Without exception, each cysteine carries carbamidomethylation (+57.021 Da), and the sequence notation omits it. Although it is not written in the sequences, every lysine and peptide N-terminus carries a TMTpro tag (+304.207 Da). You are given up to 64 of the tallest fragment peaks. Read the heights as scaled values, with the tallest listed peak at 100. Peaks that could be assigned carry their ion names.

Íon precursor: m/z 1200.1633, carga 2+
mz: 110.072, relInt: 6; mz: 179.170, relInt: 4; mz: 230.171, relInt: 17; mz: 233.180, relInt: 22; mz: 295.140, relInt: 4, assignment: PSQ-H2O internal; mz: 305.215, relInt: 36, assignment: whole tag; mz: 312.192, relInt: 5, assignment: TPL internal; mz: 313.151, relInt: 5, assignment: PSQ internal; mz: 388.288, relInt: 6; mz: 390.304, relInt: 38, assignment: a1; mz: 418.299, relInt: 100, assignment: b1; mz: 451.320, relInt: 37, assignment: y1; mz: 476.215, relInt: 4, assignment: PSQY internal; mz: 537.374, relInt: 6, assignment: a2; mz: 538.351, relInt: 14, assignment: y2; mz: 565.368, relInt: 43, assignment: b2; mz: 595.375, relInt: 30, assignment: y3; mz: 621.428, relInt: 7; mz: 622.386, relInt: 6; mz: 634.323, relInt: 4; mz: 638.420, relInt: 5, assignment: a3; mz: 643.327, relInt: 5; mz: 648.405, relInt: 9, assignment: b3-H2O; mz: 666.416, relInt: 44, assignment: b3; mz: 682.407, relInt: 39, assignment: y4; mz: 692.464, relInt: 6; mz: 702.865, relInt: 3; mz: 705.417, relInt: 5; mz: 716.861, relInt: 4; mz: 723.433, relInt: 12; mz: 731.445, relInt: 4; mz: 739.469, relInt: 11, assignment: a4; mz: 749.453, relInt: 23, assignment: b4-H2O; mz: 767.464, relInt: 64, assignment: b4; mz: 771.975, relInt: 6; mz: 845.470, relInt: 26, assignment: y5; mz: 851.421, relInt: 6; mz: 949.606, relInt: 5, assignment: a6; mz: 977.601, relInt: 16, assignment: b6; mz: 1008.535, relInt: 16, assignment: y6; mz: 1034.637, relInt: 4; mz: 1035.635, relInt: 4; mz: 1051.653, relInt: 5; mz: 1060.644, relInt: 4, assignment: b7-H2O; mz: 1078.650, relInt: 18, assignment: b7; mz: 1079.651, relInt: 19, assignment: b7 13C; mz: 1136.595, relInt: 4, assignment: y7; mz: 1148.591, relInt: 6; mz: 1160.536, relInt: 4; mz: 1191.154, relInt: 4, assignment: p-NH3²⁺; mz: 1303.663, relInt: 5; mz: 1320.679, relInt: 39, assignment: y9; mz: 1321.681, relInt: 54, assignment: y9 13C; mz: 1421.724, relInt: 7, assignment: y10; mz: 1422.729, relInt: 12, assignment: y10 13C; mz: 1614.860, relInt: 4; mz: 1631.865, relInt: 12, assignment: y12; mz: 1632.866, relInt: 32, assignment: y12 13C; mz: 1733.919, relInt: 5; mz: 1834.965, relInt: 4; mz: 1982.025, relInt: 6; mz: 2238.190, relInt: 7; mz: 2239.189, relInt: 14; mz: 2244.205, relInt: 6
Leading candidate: IFTTPLTPSQYYSGSK isolated at M+1 90%
Modifications: only the fixed ones
Matched intensity: 80%
Bonds covered: 13 of 15
Source protein: Centromere protein F (CENPF, P49454)
Protein positions: 148-163
Species: Homo sapiens
Neutral mass: 2398.312 Da (M+1 peak)
Residues whose order the peaks leave open: P5-L6, P8-S9

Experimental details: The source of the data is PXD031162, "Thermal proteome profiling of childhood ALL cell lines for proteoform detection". Material from Homo sapiens was analysed. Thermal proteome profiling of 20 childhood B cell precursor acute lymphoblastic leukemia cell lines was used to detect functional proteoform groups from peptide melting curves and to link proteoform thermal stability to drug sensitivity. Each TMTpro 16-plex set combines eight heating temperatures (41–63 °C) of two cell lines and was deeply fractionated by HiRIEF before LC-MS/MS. Sample details: material: cells; health: childhood B cell precursor acute lymphoblastic leukemia; extract: soluble protein after heat treatment; fraction: 56. For digestion, trypsin was used. Which instrument and fragmentation? Q Exactive HF and HCD.